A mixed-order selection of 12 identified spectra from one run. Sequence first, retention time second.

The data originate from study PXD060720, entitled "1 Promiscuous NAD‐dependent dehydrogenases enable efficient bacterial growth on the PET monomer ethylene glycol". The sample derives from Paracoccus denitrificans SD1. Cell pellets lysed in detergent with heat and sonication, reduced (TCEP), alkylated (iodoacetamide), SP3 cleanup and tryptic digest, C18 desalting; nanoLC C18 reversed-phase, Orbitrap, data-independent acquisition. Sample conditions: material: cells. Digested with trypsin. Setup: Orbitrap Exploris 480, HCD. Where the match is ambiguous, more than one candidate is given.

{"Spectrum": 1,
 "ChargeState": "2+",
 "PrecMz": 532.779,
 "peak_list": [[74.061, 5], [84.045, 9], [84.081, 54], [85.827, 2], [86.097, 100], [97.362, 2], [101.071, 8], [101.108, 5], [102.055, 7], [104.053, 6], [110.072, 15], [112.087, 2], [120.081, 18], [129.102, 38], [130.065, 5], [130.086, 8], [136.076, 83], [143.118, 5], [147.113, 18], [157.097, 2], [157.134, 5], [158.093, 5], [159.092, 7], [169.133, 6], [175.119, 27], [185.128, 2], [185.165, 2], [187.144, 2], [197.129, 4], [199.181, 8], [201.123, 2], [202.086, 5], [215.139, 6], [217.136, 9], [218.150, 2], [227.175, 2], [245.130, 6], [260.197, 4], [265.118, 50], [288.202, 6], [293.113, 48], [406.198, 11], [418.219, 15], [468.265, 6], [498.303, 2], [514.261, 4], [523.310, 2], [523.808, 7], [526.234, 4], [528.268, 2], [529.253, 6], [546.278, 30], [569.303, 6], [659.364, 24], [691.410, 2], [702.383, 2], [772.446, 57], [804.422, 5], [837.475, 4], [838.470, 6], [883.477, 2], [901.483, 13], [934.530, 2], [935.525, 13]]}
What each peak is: 175.119 y1 | 418.219 y3 | 546.278 y4 | 659.364 y5 | 772.446 y6 | 901.483 y7 | 293.113 b2 | 406.198 b3 | 158.093 y1-NH3 | 528.268 y4-H2O | 529.253 y4-NH3 | 883.477 y7-H2O | 265.118 a2 | 199.181 internal LI-CO | 227.175 internal LI | 84.045 Imm-E-H2O | 86.097 Imm-L/I | 101.071 Imm-Q | 102.055 Imm-E | 112.087 Imm-R-NH3 | 136.076 Imm-Y | 159.092 Imm-W
Sequence: YELIQGWR (prob. 0.99)
Eluted at 59.7 min

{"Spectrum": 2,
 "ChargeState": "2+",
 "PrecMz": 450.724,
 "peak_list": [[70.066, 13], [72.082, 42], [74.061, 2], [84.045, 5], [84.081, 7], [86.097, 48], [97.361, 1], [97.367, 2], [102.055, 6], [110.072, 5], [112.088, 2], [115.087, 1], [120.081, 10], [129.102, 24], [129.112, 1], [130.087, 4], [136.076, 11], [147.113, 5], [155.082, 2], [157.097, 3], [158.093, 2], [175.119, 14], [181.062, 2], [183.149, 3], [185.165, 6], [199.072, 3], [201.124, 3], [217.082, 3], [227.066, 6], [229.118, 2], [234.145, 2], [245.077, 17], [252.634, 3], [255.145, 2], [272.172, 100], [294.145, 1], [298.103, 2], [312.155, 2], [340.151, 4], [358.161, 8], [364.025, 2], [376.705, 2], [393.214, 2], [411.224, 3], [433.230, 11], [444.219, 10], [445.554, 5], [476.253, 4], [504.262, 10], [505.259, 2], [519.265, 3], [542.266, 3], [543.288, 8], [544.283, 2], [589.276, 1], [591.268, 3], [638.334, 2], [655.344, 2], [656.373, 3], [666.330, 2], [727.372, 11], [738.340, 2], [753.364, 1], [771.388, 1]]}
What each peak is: 175.119 y1 | 272.172 y2 | 444.219 y4 | 543.288 y5 | 656.373 y6 | 245.077 b2 | 358.161 b3 | 158.093 y1-NH3 | 255.145 y2-NH3 | 227.066 b2-H2O | 340.151 b3-H2O | 102.055 a1 | 217.082 a2 | 129.102 internal VG-CO | 157.097 internal VG | 201.124 internal DL-CO | 229.118 internal DL | 70.066 Imm-P | 72.082 Imm-V | 84.045 Imm-E-H2O | 86.097 Imm-L/I | 112.088 Imm-R-NH3 | 129.112 Imm-R
Sequence: EDLVGDPR (prob. 0.99)
Eluted at 20.9 min

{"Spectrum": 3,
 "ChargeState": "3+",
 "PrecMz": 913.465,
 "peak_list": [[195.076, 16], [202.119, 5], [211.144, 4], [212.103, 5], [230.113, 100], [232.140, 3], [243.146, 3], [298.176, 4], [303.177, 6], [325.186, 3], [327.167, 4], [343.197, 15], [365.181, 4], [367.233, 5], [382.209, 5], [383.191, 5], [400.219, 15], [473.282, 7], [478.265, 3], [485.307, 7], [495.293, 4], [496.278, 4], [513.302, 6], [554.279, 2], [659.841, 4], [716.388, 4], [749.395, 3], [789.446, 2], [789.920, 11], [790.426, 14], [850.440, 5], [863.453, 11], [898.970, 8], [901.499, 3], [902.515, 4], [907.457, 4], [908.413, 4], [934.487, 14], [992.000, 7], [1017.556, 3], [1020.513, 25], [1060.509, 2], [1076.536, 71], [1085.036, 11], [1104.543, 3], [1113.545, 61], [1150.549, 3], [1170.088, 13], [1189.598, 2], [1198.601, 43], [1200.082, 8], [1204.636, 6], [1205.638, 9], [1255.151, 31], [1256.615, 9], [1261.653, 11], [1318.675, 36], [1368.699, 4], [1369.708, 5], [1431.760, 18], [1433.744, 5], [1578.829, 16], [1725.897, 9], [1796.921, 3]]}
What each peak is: 232.140 y2 | 303.177 y3 | 473.282 y5 | 749.395 y7 | 850.440 y8 | 1076.536 y10 | 1204.636 y11 | 1261.653 y12 | 1318.675 y13 | 659.841 y13 2+ | 1431.760 y14 | 716.388 y14 2+ | 1578.829 y15 | 789.920 y15 2+ | 1725.897 y16 | 863.453 y16 2+ | 1796.921 y17 | 898.970 y17 2+ | 934.487 y18 2+ | 992.000 y19 2+ | 1020.513 y20 2+ | 1085.036 y21 2+ | 1113.545 y22 2+ | 1170.088 y23 2+ | 1198.601 y24 2+ | 1255.151 y25 2+ | 230.113 b2 | 343.197 b3 | 400.219 b4 | 513.302 b5 | 1104.543 y22-H2O 2+ | 1189.598 y24-H2O 2+ | 212.103 b2-H2O | 325.186 b3-H2O | 382.209 b4-H2O | 383.191 b4-NH3 | 495.293 b5-H2O | 496.278 b5-NH3 | 202.119 a2 | 485.307 a5 | 907.457 parent-H2O 3+ | 243.146 internal GGK | 790.426 y15 2+ 13C
Sequence: TQLGLGEGDAAFFLGGKPETFEAVAGR (prob. 0.99)
Eluted at 89.9 min

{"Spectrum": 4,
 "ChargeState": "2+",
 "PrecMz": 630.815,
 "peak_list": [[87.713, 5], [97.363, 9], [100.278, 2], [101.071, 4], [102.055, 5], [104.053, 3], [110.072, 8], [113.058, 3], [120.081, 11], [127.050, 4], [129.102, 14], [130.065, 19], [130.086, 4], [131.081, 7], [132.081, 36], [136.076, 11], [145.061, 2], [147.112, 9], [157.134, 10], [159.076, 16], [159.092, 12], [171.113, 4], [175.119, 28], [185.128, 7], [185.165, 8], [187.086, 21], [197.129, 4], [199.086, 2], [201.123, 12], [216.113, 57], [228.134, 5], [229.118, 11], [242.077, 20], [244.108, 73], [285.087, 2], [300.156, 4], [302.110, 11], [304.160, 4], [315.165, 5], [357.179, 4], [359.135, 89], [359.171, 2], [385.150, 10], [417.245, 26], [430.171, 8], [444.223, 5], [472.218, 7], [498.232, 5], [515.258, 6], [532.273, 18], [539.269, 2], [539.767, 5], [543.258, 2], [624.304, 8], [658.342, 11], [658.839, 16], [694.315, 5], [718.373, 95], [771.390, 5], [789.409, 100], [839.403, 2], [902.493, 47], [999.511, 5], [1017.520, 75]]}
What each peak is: 175.119 y1 | 304.160 y2 | 417.245 y3 | 532.273 y4 | 718.373 y6 | 789.409 y7 | 902.493 y8 | 1017.520 y9 | 244.108 b2 | 359.135 b3 | 472.218 b4 | 543.258 b5 | 999.511 y9-H2O | 216.113 a2 | 444.223 a4 | 515.258 a5 | 131.081 internal AS-CO | 157.134 internal LA-CO | 159.076 internal AS | 185.128 internal LA | 201.123 internal DL-CO | 229.118 internal DL | 300.156 internal DLA | 102.055 Imm-E | 159.092 Imm-W
Sequence: GWDLASVDLER (prob. 0.99)
Eluted at 69.7 min

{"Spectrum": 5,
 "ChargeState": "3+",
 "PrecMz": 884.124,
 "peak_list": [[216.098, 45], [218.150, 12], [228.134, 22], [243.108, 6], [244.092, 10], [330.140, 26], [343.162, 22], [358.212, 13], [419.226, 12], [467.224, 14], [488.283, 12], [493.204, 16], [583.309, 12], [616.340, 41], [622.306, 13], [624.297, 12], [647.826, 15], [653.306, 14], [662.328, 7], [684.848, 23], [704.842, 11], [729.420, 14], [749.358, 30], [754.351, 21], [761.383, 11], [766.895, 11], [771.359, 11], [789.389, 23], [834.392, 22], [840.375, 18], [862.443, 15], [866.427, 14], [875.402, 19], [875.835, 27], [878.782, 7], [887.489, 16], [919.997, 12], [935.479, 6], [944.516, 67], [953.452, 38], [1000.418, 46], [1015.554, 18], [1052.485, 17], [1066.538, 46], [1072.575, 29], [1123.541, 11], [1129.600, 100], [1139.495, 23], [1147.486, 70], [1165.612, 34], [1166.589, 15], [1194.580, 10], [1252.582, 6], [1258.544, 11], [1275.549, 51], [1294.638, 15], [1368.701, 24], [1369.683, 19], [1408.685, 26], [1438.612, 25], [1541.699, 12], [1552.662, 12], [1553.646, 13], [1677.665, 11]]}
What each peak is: 218.150 y2 | 488.283 y5 | 616.340 y7 | 729.420 y8 | 887.489 y10 | 944.516 y11 | 1015.554 y12 | 1072.575 y13 | 1129.600 y14 | 840.375 b8 | 953.452 b9 | 1066.538 b10 | 1165.612 b11 | 583.309 b11 2+ | 1294.638 b12 | 647.826 b12 2+ | 1408.685 b13 | 704.842 b13 2+ | 761.383 b14 2+ | 216.098 internal GGT | 228.134 internal IGG | 243.108 internal AGN | 343.162 internal VEN
Sequence: MSADLGHQIIVENIGGAGGTLGAGNVAK (prob. 0.99)
Eluted at 69.5 min

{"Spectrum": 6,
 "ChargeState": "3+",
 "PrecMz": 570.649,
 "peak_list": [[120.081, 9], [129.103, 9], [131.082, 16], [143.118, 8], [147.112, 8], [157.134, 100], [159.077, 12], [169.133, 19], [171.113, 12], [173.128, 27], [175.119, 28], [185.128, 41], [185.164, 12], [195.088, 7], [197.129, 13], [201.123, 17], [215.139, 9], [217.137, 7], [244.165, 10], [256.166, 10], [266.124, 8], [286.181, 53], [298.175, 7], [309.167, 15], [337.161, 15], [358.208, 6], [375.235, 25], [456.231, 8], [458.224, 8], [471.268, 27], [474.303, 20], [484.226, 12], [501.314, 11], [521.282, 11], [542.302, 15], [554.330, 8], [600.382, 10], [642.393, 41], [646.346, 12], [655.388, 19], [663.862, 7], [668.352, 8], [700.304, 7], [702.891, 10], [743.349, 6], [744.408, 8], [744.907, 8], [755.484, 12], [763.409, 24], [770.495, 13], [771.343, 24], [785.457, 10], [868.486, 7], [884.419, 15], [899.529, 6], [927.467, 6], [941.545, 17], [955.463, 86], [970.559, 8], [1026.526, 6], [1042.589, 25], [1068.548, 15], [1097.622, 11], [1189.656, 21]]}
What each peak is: 175.119 y1 | 375.235 y3 | 474.303 y4 | 286.181 y5 2+ | 642.393 y6 | 755.484 y7 | 941.545 y9 | 1042.589 y10 | 1189.656 y11 | 663.862 y12 2+ | 763.409 y15 2+ | 185.128 b2 | 256.166 b3 | 521.282 b6 | 668.352 b7 | 955.463 b10 | 1068.548 b11 | 358.208 y3-NH3 | 554.330 y5-NH3 | 157.134 a2 | 927.467 a10 | 131.082 internal TG-CO | 159.077 internal TG | 169.133 internal PV-CO | 173.128 internal VT-CO | 195.088 internal GH | 197.129 internal PV | 201.123 internal VT | 266.124 internal AGH | 298.175 internal PVT | 337.161 internal AAGH | 120.081 Imm-F
Sequence: AIAAGHFTGEIAPVTVR (prob. 0.99)
Eluted at 54.5 min

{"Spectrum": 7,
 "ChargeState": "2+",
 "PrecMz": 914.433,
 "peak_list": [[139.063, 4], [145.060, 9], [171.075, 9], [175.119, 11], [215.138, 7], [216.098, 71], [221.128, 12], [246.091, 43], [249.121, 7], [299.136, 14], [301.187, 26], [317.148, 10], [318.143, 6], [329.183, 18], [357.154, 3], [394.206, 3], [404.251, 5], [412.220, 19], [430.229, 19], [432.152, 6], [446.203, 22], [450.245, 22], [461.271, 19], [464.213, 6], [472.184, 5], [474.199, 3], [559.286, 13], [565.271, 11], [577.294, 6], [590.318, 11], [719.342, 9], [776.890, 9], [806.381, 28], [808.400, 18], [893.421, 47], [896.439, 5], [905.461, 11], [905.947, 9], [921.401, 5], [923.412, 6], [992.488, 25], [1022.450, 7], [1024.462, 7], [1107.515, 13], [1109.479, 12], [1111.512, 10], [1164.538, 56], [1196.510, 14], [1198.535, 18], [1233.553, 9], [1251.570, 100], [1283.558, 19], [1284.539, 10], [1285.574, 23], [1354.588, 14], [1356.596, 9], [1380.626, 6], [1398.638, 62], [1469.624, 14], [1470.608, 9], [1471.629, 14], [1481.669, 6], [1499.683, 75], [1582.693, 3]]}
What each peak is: 404.251 y4 | 461.271 y5 | 590.318 y6 | 806.381 y8 | 893.421 y9 | 992.488 y10 | 1107.515 y11 | 1164.538 y12 | 1251.570 y13 | 1398.638 y14 | 1499.683 y15 | 145.060 b2 | 216.098 b3 | 329.183 b4 | 430.229 b5 | 577.294 b6 | 1582.693 b17 | 1233.553 y13-H2O | 1380.626 y14-H2O | 1481.669 y15-H2O | 412.220 b5-H2O | 559.286 b6-H2O | 301.187 a4 | 215.138 internal IT | 221.128 internal TF-CO | 249.121 internal TF
Sequence: SGAITFSGDVSSEEGGTVK (prob. 0.99)
Likely interfering peptide: MNIDASSSTDSGVDFGAR [z=2] - 175.119 y1 | 246.091 b2 | 450.245 y4 | 474.199 b4 | 565.271 y5 | 808.400 y8 | 1198.535 y12 | 1356.596 y14 | 1471.629 y15
Eluted at 42.7 min

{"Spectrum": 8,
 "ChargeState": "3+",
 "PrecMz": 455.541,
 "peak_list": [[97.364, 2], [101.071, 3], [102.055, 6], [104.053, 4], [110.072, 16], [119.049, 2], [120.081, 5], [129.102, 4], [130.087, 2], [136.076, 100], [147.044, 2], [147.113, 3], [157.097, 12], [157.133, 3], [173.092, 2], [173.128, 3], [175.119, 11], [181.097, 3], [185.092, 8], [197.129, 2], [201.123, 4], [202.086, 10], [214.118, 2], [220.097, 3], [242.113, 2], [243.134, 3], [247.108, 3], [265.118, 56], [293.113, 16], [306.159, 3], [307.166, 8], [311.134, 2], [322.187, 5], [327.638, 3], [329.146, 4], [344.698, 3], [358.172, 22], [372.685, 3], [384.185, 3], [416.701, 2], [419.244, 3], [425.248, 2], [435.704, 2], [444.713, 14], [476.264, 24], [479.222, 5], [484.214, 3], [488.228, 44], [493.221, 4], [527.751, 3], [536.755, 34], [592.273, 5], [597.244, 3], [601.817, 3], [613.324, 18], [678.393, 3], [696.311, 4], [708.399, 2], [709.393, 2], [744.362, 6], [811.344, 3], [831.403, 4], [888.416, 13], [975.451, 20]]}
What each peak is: 175.119 y1 | 306.159 y2 | 419.244 y3 | 476.264 y4 | 613.324 y5 | 307.166 y5 2+ | 744.362 y6 | 372.685 y6 2+ | 831.403 y7 | 888.416 y8 | 444.713 y8 2+ | 975.451 y9 | 488.228 y9 2+ | 536.755 y10 2+ | 358.172 y10 3+ | 293.113 b2 | 435.704 y8-H2O 2+ | 479.222 y9-H2O 2+ | 527.751 y10-H2O 2+ | 592.273 y11-H2O 2+ | 265.118 a2 | 157.097 internal PS-CO | 185.092 internal PS | 242.113 internal PSG | 329.146 internal PSGS | 597.244 internal PSGSMH | 102.055 Imm-E | 104.053 Imm-M | 110.072 Imm-H | 136.076 Imm-Y
Sequence: YEPSGSMHGLMR (prob. 0.99)
Eluted at 31.9 min

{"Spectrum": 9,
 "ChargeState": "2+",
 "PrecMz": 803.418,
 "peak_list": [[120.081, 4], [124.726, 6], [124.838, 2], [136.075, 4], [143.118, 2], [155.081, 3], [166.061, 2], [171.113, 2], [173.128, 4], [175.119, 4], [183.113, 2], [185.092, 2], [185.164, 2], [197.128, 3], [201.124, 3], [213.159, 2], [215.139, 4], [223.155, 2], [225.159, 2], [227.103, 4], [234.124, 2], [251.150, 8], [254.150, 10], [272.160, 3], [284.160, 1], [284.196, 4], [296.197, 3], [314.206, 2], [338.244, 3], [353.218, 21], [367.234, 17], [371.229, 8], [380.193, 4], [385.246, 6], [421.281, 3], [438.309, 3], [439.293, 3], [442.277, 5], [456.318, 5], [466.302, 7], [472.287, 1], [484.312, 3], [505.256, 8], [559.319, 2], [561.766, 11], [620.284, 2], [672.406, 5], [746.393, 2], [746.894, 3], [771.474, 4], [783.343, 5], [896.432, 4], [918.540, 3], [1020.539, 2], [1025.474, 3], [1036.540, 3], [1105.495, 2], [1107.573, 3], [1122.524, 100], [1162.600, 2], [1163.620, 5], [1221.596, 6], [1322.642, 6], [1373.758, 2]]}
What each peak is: 175.119 y1 | 505.256 y4 | 620.284 y5 | 783.343 y6 | 896.432 y7 | 1025.474 y8 | 1122.524 y9 | 561.766 y9 2+ | 1221.596 y10 | 1322.642 y11 | 171.113 b2 | 284.196 b3 | 385.246 b4 | 484.312 b5 | 1105.495 y9-NH3 | 367.234 b4-H2O | 466.302 b5-H2O | 143.118 a2 | 456.318 a5 | 173.128 internal TV-CO | 183.113 internal TV-H2O | 197.128 internal VP | 201.124 internal TV | 215.139 internal IT | 227.103 internal PE | 254.150 internal GIT-H2O | 272.160 internal GIT | 296.197 internal ITV-H2O | 314.206 internal ITV | 371.229 internal GITV | 136.075 Imm-Y
Sequence: LGITVPEIYDMQAR (prob. 0.99)
Eluted at 80.5 min

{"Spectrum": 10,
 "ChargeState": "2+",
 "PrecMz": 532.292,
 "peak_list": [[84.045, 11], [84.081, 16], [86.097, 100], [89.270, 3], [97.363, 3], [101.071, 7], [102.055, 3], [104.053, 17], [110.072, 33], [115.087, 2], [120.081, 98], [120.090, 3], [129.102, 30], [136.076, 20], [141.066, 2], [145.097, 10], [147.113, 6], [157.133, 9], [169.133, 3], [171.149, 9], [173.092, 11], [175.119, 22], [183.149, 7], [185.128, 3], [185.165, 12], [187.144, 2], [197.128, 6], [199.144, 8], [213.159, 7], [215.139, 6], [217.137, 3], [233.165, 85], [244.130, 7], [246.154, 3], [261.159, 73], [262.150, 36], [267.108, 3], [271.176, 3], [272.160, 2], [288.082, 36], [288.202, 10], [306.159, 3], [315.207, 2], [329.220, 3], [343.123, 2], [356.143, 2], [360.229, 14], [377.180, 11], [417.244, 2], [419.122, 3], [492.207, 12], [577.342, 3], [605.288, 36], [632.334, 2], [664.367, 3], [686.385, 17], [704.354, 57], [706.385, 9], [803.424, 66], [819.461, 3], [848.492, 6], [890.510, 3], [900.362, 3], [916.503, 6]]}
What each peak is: 175.119 y1 | 262.150 y2 | 377.180 y3 | 492.207 y4 | 605.288 y5 | 704.354 y6 | 803.424 y7 | 916.503 y8 | 261.159 b2 | 360.229 b3 | 233.165 a2 | 171.149 internal VV-CO | 185.165 internal LV-CO | 199.144 internal VV | 213.159 internal LV | 86.097 Imm-L/I | 120.081 Imm-F
Sequence: FLVVLDDSR (prob. 0.99)
Eluted at 61.5 min

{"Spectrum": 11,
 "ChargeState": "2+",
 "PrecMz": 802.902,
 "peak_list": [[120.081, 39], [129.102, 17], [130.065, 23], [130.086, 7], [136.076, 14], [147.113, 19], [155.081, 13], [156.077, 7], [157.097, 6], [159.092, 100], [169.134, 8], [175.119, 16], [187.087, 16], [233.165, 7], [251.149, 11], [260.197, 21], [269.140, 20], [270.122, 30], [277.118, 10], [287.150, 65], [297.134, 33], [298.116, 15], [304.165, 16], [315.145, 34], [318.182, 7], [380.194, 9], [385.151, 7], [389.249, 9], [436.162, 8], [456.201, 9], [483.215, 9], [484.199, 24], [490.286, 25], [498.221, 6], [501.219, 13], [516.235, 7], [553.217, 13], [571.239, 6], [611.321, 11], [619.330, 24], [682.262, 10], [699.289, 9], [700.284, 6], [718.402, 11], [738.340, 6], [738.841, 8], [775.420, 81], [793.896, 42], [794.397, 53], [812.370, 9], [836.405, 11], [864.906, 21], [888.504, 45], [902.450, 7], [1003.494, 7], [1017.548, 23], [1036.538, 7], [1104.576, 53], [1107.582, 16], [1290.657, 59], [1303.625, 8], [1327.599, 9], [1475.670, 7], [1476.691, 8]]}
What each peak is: 147.113 y1 | 260.197 y2 | 490.286 y4 | 619.330 y5 | 718.402 y6 | 775.420 y7 | 888.504 y8 | 1017.548 y9 | 1104.576 y10 | 1290.657 y11 | 315.145 b2 | 501.219 b3 | 129.102 y1-H2O | 130.086 y1-NH3 | 297.134 b2-H2O | 298.116 b2-NH3 | 483.215 b3-H2O | 484.199 b3-NH3 | 699.289 b5-H2O | 812.370 b6-H2O | 1327.599 b11-H2O | 287.150 a2 | 793.896 parent-H2O 2+ | 159.092 Imm-W | 794.397 parent-H2O 2+ 13C
Sequence: QWWSEIGVETELK (prob. 0.99)
Likely interfering peptide: VGFIYVGPVGDGGWTYQHDLAR [z=3] - 157.097 b2 | 175.119 y1 | 304.165 b3 | 611.321 y5 | 902.450 y7 | 1003.494 y8 | 1303.625 y11 | 1475.670 y13
Eluted at 83.0 min

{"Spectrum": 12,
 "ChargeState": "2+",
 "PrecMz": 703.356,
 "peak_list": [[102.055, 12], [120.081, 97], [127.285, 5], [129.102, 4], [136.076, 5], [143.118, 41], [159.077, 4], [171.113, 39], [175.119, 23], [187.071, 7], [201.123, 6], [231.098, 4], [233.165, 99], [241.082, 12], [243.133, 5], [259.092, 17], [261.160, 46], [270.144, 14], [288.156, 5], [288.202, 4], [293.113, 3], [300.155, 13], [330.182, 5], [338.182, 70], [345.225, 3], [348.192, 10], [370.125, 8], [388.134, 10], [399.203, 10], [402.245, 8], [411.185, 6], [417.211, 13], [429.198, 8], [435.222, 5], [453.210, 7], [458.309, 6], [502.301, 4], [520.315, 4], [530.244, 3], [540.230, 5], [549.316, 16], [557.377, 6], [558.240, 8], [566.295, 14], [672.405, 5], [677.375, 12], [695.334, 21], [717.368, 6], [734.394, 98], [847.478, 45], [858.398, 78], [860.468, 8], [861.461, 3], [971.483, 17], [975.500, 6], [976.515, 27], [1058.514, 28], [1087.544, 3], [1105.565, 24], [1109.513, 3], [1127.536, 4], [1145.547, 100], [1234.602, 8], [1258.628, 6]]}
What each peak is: 175.119 y1 | 338.182 y2 | 453.210 y3 | 566.295 y4 | 695.334 y5 | 858.398 y6 | 971.483 y7 | 1058.514 y8 | 1145.547 y9 | 1258.628 y10 | 261.160 b2 | 348.192 b3 | 435.222 b4 | 1127.536 y9-H2O | 330.182 b3-H2O | 417.211 b4-H2O | 233.165 a2 | 201.123 internal LS | 243.133 internal EI | 270.144 internal LSS-H2O | 288.156 internal LSS | 293.113 internal YE | 102.055 Imm-E | 120.081 Imm-F | 136.076 Imm-Y
Sequence: FLSSIYEIDYR (prob. 0.99)
Likely interfering peptide: GESFGIKGEQVDGMDVLAVR [z=3] - 187.071 b2 | 345.225 y3 | 458.309 y4 | 557.377 y5 | 672.405 y6 | 860.468 y8
Eluted at 70.3 min